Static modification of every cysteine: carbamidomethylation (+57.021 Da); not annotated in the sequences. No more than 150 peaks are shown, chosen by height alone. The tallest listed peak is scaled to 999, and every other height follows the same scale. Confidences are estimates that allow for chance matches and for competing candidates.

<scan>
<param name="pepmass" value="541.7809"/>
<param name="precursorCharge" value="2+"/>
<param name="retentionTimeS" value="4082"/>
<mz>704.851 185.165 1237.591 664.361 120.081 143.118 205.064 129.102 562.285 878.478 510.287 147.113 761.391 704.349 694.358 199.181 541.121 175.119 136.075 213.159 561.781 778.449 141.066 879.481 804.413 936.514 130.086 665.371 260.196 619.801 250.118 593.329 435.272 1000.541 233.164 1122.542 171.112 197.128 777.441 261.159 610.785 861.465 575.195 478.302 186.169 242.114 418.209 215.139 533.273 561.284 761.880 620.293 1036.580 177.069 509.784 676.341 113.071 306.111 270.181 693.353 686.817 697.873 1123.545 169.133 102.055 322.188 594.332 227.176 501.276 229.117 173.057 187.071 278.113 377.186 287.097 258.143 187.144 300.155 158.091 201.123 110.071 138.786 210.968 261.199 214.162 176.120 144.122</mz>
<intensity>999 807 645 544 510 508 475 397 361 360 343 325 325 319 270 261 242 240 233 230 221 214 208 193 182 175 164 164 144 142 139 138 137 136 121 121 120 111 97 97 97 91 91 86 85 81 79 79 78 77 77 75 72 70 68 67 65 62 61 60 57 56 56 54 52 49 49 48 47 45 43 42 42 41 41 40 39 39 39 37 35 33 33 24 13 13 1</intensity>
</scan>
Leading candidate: M[Oxidation]GTIADAFLK
Chance of being right: 99%
Alternative assignments: nothing close
PTMs: oxidation on M1
Theoretical neutral mass: 1081.5478 Da
Mass error: -0.5 ppm
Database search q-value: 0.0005
Taxon: Drosophila melanogaster
Order not fixed by the main ion series: M1-G2, A7-F8
Matched peaks: 120.081 -> immonium F | 129.102 -> y1-H2O | 130.086 -> y1-NH3 | 141.066 -> b2-CH4SO | 147.113 -> y1 | 177.069 -> a2 | 205.064 -> b2 | 242.114 -> b3-CH4SO | 260.196 -> y2 | 261.199 -> y2 M+1 | 278.113 -> a3 | 300.155 -> internal IAD | 306.111 -> b3 | 478.302 -> y4 | 509.784 -> parent-CH4SO++ | 593.329 -> y5 | 594.332 -> y5 M+1 | 664.361 -> y6 | 665.371 -> y6 M+1 | 861.465 -> y8-NH3

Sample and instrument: Sample source (organism): Drosophila melanogaster. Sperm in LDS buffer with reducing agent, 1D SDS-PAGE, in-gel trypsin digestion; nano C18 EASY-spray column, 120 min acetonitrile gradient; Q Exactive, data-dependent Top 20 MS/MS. Experimental condition: strain: w1118; material: sperm from seminal vesicles; time: 7 days old; medium: cornmeal medium. The digesting enzyme was trypsin. Acquired on Q Exactive.